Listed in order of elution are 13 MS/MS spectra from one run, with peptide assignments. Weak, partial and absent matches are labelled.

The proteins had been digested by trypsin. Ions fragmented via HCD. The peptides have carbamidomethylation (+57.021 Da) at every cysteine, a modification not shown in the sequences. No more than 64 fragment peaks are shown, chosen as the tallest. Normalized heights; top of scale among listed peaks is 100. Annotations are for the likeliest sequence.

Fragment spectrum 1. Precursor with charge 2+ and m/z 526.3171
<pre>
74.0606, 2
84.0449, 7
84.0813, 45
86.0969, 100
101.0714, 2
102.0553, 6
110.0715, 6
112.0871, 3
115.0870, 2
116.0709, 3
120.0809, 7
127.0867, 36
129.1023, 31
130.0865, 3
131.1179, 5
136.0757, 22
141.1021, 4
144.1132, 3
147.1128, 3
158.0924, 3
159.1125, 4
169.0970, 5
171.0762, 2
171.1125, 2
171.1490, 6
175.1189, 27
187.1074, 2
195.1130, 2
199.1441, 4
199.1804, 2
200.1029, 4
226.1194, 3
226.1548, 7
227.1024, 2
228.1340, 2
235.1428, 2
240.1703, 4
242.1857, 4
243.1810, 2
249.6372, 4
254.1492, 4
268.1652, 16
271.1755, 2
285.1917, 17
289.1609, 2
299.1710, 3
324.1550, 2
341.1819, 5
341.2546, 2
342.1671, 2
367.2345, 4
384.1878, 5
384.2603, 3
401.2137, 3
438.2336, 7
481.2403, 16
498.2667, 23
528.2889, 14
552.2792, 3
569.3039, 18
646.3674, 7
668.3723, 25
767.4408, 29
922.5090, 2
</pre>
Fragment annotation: 175.1189 = y1 +R, 401.2137 = y3 +PE, 498.2667 = y4 +P, 249.6372 = y4^2, 569.3039 = y5 +A, 668.3723 = y6 +V, 767.4408 = y7 +V, 285.1917 = b2 +IK[Carbamyl], 384.2603 = b3 +V, 158.0924 = y1-NH3, 384.1878 = y3-NH3, 481.2403 = y4-NH3, 552.2792 = y5-NH3, 268.1652 = b2-NH3, 367.2345 = b3-NH3, 141.1021 = int(AP-CO), 169.0970 = int(AP), 171.1125 = int(VA), 171.1490 = int(VV-CO), 195.1130 = int(PP), 199.1441 = int(VV), 227.1024 = int(PE), 243.1810 = int(K[Carbamyl]V-CO), 271.1755 = int(K[Carbamyl]V), 324.1550 = int(PPE), 84.0449 = E-H2O immonium, 86.0969 = L/I immonium, 102.0553 = E immonium, 112.0871 = R-NH3 immonium
Candidate sequences:
#1 IK[Carbamyl]VVAPPER (prob. 80%)
#2 [Carbamyl]-IKVVAPPER (prob. 10%)
Too few site-determining ions to place the modification firmly.

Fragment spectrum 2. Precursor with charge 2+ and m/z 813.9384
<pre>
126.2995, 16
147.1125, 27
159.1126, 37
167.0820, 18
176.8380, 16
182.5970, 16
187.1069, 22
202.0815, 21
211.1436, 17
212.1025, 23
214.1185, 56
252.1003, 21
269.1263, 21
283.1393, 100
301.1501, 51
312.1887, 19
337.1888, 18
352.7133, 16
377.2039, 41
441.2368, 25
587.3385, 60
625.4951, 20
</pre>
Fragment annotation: 147.1125 = y1 +K, 377.2039 = y3 +TE, 587.3385 = y5 +PL, 214.1185 = b2 +VN, 301.1501 = b3 +S, 283.1393 = b3-H2O, 159.1126 = int(SV-CO), 187.1069 = int(SV), 202.0815 = int(NS), 211.1436 = int(PL), 212.1025 = int(PN), 269.1263 = int(PNG), 312.1887 = int(TPL), 441.2368 = int(PLTE)
Candidate sequences:
#1 VNSVSPNGLATPLTEK (prob. 85%)

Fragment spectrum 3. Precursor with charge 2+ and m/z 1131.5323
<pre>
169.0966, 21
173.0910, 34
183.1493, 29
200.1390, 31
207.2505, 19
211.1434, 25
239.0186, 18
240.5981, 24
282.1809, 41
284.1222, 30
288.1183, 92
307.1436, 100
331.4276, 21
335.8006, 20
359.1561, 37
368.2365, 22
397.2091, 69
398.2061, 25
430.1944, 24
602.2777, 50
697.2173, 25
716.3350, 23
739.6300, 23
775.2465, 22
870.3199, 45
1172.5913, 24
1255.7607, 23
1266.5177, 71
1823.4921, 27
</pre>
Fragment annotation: 307.1436 = y2 +CK, 870.3199 = y7, 1266.5177 = y11, 173.0910 = b2 +TA, 288.1183 = b3 +D, 359.1561 = b4 +A, 602.2777 = b6 +KD, 169.0966 = int(PA), 183.1493 = int(PL-CO), 200.1390 = int(AK), 211.1434 = int(PL), 282.1809 = int(PLA), 284.1222 = int(PAD), 397.2091 = int(DPLA), 430.1944 = int(DAKD)
Candidate sequences:
#1 TADAKDPLAIPADLGFDEDCK (prob. 85%)

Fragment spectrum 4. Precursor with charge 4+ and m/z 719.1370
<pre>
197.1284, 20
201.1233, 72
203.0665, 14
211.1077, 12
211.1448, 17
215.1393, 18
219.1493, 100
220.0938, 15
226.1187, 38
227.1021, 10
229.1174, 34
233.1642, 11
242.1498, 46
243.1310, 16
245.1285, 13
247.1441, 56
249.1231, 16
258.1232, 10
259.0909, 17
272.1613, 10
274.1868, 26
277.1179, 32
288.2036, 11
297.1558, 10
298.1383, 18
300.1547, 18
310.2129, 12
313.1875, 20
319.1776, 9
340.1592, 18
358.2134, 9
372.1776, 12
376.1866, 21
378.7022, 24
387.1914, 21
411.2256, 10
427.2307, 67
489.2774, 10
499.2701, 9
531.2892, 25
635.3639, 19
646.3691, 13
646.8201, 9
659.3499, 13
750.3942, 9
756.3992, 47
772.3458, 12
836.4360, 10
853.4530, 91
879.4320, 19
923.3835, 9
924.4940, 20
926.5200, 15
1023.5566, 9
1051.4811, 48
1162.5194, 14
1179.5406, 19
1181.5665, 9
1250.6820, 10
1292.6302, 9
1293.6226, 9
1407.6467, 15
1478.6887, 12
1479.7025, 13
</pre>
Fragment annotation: 274.1868 = y2 +VR, 531.2892 = y5 +AGE, 659.3499 = y6 +Q, 756.3992 = y7 +P, 378.7022 = y7^2, 853.4530 = y8 +P, 427.2307 = y8^2, 924.4940 = y9 +A, 1023.5566 = y10 +V, 1250.6820 = y12 +VQ, 242.1498 = b3 +AAV, 313.1875 = b4 +A, 499.2701 = b5 +W, 836.4360 = y8-NH3, 297.1558 = int(PQA)
Candidate sequences:
#1 AAVAWEPNKPLTVQDVQVAPPQAGEVR selected as M+3 (prob. 90%)

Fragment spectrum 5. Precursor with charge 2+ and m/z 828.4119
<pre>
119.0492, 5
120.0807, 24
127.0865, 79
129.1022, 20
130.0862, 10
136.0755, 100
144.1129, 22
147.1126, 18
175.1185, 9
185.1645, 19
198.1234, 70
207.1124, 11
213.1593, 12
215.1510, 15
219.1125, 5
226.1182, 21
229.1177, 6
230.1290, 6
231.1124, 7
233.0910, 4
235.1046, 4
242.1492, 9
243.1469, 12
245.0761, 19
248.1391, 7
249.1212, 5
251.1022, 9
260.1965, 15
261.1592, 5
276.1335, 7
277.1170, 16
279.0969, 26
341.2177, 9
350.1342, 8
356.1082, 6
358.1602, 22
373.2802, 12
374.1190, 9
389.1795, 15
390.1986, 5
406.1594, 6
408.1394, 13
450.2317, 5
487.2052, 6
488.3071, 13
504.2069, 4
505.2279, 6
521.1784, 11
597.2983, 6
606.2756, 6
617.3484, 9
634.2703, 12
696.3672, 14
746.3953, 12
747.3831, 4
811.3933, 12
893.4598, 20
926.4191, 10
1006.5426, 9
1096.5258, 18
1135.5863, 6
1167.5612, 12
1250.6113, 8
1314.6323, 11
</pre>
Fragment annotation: 147.1126 = y1 +K, 260.1965 = y2 +L, 373.2802 = y3 +L, 488.3071 = y4 +D, 617.3484 = y5 +E, 746.3953 = y6 +E, 893.4598 = y7 +F, 1006.5426 = y8 +L, 1135.5863 = y9 +E, 1250.6113 = y10 +D, 243.1469 = b2 +K[Carbamyl]A, 129.1022 = y1-H2O, 130.0862 = y1-NH3, 226.1182 = b2-NH3, 389.1795 = b3-NH3, 504.2069 = b4-NH3, 144.1129 = a1, 215.1510 = a2, 350.1342 = int(AYD), 356.1082 = int(EED-H2O), 358.1602 = int(DEL), 374.1190 = int(EED), 390.1986 = int(ELF), 406.1594 = int(FEE), 408.1394 = int(YDE), 487.2052 = int(EEDL), 505.2279 = int(DELF), 120.0807 = F immonium, 136.0755 = Y immonium
Candidate sequences:
#1 K[Carbamyl]AYDELFEEDLLK (prob. 85%)
#2 [Carbamyl]-KAYDELFEEDLLK (prob. 5%)
Too few site-determining ions to place the modification firmly.

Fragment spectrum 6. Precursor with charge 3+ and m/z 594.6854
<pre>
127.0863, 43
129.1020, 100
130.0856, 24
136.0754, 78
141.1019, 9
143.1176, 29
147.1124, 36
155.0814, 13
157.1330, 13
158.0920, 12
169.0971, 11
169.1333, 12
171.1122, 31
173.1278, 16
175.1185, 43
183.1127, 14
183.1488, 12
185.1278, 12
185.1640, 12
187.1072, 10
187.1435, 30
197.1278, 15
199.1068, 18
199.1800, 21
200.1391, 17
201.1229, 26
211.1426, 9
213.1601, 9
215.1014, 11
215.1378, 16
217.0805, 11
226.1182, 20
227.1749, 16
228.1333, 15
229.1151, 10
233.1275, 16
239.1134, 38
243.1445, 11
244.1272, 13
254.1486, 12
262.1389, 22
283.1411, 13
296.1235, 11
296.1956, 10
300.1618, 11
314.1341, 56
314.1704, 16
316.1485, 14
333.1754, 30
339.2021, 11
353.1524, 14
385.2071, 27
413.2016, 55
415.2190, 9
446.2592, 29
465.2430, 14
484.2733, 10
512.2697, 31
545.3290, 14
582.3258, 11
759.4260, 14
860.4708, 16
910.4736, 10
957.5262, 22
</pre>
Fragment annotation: 147.1124 = y1 +K, 262.1389 = y2 +D, 333.1754 = y3 +A, 446.2592 = y4 +I, 545.3290 = y5 +V, 759.4260 = y7 +DV, 860.4708 = y8 +T, 957.5262 = y9 +P, 243.1445 = b2 +AK[Carbamyl], 129.1020 = y1-H2O, 130.0856 = y1-NH3, 244.1272 = y2-H2O, 316.1485 = y3-NH3, 226.1182 = b2-NH3, 283.1411 = b3-NH3, 582.3258 = b6-NH3, 296.1235 = int(PTD-H2O), 314.1341 = int(PTD), 314.1704 = int(DVV), 413.2016 = int(PTDV), 415.2190 = int(TDVV), 512.2697 = int(PTDVV)
Candidate sequences:
#1 AK[Carbamyl]GVSLLLPTDVVIADK (prob. 80%)
#2 [Carbamyl]-AKGVSLLLPTDVVIADK (prob. 10%)
Too few site-determining ions to place the modification firmly.

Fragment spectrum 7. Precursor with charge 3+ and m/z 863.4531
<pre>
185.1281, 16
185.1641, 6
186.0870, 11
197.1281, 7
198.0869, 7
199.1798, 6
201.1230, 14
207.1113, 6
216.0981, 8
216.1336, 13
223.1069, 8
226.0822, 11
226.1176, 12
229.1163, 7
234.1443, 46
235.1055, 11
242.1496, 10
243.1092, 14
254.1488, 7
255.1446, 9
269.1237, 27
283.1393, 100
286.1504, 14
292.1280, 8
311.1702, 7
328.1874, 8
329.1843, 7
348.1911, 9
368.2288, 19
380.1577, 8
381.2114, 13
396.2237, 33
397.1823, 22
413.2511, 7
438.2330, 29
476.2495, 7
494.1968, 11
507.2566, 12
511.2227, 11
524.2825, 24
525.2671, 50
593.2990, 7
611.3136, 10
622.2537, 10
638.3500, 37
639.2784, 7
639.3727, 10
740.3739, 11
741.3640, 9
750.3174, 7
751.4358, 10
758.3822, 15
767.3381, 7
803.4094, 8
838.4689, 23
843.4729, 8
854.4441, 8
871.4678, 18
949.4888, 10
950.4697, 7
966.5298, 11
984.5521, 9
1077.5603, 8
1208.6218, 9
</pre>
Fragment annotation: 234.1443 = y2 +SK, 381.2114 = y3 +F, 438.2330 = y4 +G, 525.2671 = y5 +S, 638.3500 = y6 +L, 751.4358 = y7 +I, 838.4689 = y8 +S, 966.5298 = y9 +Q, 1208.6218 = y11 +NQ, 283.1393 = b3 +PGQ, 396.2237 = b4 +I, 524.2825 = b5 +Q, 611.3136 = b6 +S, 758.3822 = b7 +F, 871.4678 = b8 +L, 984.5521 = b9 +L, 216.1336 = y2-H2O, 311.1702 = y6-NH3^2, 949.4888 = y9-NH3, 1077.5603 = y10-NH3, 507.2566 = b5-NH3, 593.2990 = b6-H2O, 740.3739 = b7-H2O, 741.3640 = b7-NH3, 854.4441 = b8-NH3, 255.1446 = a3, 368.2288 = a4, 843.4729 = a8, 186.0870 = int(GQ), 198.0869 = int(QS-H2O), 201.1230 = int(SI), 207.1113 = int(SF-CO), 216.0981 = int(QS), 235.1055 = int(SF), 242.1496 = int(QI), 243.1092 = int(NQ), 269.1237 = int(PGN), 292.1280 = int(SGF), 329.1843 = int(IQS), 348.1911 = int(SFL), 397.1823 = int(PGNQ), 476.2495 = int(IQSF), 511.2227 = int(PGNQN)
Candidate sequences:
#1 PGQIQSFLLPGNQNQQSILSGFSK (prob. 99%)

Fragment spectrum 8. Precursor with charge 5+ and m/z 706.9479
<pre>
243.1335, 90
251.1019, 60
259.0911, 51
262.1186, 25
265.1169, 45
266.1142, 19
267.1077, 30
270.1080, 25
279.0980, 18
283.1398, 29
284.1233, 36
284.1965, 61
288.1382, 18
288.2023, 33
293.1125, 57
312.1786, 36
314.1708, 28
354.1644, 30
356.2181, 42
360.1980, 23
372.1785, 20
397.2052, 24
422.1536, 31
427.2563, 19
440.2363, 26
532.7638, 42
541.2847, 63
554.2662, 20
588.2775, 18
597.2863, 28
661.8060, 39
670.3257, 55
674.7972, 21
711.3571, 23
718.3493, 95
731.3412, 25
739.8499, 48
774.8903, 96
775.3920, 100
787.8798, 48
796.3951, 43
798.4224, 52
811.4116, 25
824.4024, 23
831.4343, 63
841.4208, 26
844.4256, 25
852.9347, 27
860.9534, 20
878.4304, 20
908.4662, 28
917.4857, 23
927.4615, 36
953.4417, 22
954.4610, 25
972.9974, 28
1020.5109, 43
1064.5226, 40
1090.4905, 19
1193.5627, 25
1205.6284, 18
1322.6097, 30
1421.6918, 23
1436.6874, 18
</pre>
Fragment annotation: 312.1786 = y2 +HR, 440.2363 = y3 +Q, 541.2847 = y4 +T, 670.3257 = y5 +E, 798.4224 = y6 +K, 927.4615 = y7 +E, 1064.5226 = y8 +H, 532.7638 = y8^2, 1193.5627 = y9 +E, 597.2863 = y9^2, 1322.6097 = y10 +E, 661.8060 = y10^2, 718.3493 = y11^2 +L, 774.8903 = y12^2 +L, 588.2775 = y9-H2O^2, 1421.6918 = b24-NH3^2, 314.1708 = int(LEA), 354.1644 = int(EEI-H2O), 356.2181 = int(ILE), 372.1785 = int(EEI), 422.1536 = int(YEE), 427.2563 = int(ILEA), 775.3920 = y12^2 isotope
Candidate sequences:
#1 N[Deamidated]ILEAAFNTDYEEIEKVLLEEHEKETQHR selected as M+2 (prob. 50%)
#2 NILEAAFN[Deamidated]TDYEEIEKVLLEEHEKETQHR selected as M+2 (prob. 35%)

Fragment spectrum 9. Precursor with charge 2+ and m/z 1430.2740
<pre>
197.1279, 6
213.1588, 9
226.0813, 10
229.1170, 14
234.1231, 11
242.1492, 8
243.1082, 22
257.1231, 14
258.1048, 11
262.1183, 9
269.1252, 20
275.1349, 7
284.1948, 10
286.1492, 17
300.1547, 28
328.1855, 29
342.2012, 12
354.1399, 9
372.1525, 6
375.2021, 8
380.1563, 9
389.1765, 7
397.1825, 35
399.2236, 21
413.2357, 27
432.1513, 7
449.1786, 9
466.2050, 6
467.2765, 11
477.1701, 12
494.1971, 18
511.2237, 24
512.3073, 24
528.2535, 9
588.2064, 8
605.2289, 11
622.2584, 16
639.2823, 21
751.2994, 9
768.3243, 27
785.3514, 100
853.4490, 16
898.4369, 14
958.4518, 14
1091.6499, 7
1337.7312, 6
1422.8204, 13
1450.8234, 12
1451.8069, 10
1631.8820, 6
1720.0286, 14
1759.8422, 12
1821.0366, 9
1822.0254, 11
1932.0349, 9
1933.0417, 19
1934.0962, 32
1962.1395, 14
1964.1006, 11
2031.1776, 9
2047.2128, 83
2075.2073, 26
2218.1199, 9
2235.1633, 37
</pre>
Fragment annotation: 275.1349 = y2 +QQ, 389.1765 = y3 +N, 785.3514 = y7, 898.4369 = y8 +L, 2235.1633 = y20, 213.1588 = b2 +VL, 328.1855 = b3 +D, 512.3073 = b5 +LA, 1091.6499 = b10, 1962.1395 = b18, 2075.2073 = b19 +L, 257.1231 = y2-H2O, 258.1048 = y2-NH3, 372.1525 = y3-NH3, 768.3243 = y7-NH3, 2218.1199 = y20-NH3, 2047.2128 = a19, 269.1252 = int(PGN), 300.1547 = int(DLA), 342.2012 = int(LDL), 397.1825 = int(PGNQ), 413.2357 = int(LDLA), 511.2237 = int(PGNQN), 639.2823 = int(PGNQNQ)
Candidate sequences:
#1 VLDLAIPVNRPGQIQSFLLPGNQNQQ (prob. 90%)

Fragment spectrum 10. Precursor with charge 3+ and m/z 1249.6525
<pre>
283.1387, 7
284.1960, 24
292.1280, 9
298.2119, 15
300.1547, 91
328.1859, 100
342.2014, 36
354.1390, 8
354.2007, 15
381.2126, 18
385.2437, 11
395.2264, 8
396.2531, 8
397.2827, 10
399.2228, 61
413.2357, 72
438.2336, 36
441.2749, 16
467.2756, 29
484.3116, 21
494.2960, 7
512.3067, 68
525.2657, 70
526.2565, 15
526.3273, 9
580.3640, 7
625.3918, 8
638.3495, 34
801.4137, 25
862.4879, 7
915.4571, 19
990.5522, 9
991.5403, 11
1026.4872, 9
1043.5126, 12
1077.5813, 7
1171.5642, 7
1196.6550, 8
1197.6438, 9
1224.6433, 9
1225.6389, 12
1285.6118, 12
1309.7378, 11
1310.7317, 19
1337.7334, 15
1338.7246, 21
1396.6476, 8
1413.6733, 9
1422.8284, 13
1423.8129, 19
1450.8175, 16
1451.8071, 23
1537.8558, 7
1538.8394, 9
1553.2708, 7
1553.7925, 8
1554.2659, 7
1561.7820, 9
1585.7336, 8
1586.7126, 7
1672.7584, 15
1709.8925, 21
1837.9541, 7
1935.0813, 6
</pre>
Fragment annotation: 381.2126 = y3 +FSK, 438.2336 = y4 +G, 525.2657 = y5 +S, 638.3495 = y6 +L, 801.4137 = y7 +Y, 915.4571 = y8 +N, 1043.5126 = y9 +Q, 1171.5642 = y10 +Q, 1285.6118 = y11 +N, 1413.6733 = y12 +Q, 1585.7336 = y14 +GN[Deamidated], 1672.7584 = y15 +S, 1561.7820 = y28^2, 328.1859 = b3 +VLD, 441.2749 = b4 +L, 512.3067 = b5 +A, 625.3918 = b6 +I, 1026.4872 = y9-NH3, 1396.6476 = y12-NH3, 1553.2708 = y28-NH3^2, 494.2960 = b5-H2O, 484.3116 = a5, 283.1387 = int(PGQ), 292.1280 = int(SGF), 298.2119 = int(LAI), 300.1547 = int(DLA), 342.2014 = int(LDL), 413.2357 = int(LDLA)
Candidate sequences:
#1 VLDLAIPVNRPGQLQSFLLSGN[Deamidated]QNQQNYLSGFSK (prob. 85%)

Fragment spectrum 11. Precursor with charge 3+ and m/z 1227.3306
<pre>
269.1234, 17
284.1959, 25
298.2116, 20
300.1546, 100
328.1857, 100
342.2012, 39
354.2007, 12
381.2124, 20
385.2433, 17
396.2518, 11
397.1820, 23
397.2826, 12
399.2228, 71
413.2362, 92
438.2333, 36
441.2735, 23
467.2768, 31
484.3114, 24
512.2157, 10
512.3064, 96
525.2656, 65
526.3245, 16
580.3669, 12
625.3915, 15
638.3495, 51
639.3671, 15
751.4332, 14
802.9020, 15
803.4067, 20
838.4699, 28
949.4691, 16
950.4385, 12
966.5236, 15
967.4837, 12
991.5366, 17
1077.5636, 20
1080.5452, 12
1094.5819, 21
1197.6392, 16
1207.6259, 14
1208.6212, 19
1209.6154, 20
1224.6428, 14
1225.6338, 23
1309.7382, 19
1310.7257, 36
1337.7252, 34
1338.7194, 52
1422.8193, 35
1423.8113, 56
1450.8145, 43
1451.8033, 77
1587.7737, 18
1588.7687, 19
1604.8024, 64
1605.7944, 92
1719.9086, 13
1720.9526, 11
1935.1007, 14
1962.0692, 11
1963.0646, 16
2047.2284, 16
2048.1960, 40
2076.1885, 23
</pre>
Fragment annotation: 381.2124 = y3 +FSK, 438.2333 = y4 +G, 525.2656 = y5 +S, 638.3495 = y6 +L, 751.4332 = y7 +I, 838.4699 = y8 +S, 966.5236 = y9 +Q, 1094.5819 = y10 +Q, 1208.6212 = y11 +N, 1604.8024 = y15, 802.9020 = y15^2, 328.1857 = b3 +VLD, 441.2735 = b4 +L, 512.3064 = b5 +A, 625.3915 = b6 +I, 2076.1885 = b19, 1077.5636 = y10-NH3, 1587.7737 = y15-NH3, 484.3114 = a5, 2048.1960 = a19, 269.1234 = int(PGN), 298.2116 = int(LAI), 300.1546 = int(DLA), 342.2012 = int(LDL), 397.1820 = int(PGNQ), 413.2362 = int(LDLA), 803.4067 = y15^2 isotope, 1209.6154 = y11 isotope, 1588.7687 = y15-NH3 isotope, 1605.7944 = y15 isotope
Candidate sequences:
#1 VLDLAIPVN[Deamidated]RPGQIQSFLLPGNQNQQSILSGFSK (prob. 35%)
#2 VLDLAIPVNRPGQIQ[Deamidated]SFLLPGNQNQQSILSGFSK (prob. 25%)
#3 VLDLAIPVNRPGQ[Deamidated]IQSFLLPGNQNQQSILSGFSK (prob. 15%)
Too few site-determining ions to place the modification firmly.

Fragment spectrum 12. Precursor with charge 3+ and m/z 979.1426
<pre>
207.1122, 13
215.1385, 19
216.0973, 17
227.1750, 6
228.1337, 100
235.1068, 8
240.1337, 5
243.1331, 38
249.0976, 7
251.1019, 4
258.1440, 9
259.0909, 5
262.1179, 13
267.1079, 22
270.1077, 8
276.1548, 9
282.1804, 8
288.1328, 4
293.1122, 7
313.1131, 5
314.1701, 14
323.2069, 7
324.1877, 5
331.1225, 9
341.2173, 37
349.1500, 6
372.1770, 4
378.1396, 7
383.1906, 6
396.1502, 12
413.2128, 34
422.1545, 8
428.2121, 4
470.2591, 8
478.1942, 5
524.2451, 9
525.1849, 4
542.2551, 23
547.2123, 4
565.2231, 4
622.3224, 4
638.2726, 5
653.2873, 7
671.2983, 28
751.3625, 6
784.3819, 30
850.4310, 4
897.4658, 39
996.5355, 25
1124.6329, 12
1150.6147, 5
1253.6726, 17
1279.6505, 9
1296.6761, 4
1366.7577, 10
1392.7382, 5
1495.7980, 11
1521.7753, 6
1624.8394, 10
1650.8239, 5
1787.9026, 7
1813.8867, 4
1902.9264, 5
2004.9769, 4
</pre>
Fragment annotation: no assignments
Candidate sequences: unknown

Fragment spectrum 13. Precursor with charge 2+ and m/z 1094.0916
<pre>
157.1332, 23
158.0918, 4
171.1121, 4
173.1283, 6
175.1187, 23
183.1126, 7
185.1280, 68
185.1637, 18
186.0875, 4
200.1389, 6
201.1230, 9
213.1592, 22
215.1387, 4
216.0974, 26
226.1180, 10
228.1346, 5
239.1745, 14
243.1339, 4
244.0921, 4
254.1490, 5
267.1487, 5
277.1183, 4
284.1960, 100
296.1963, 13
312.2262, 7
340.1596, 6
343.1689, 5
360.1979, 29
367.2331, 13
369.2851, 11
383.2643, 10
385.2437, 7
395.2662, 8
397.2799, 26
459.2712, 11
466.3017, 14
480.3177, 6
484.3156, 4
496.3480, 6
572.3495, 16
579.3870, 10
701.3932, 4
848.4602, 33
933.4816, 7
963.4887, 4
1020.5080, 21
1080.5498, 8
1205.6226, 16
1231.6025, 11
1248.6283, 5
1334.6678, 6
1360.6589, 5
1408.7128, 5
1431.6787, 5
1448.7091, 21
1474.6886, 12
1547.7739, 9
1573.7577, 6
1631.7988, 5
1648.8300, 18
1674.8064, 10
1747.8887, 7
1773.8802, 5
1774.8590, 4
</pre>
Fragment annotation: no assignments
Candidate sequences: no confident match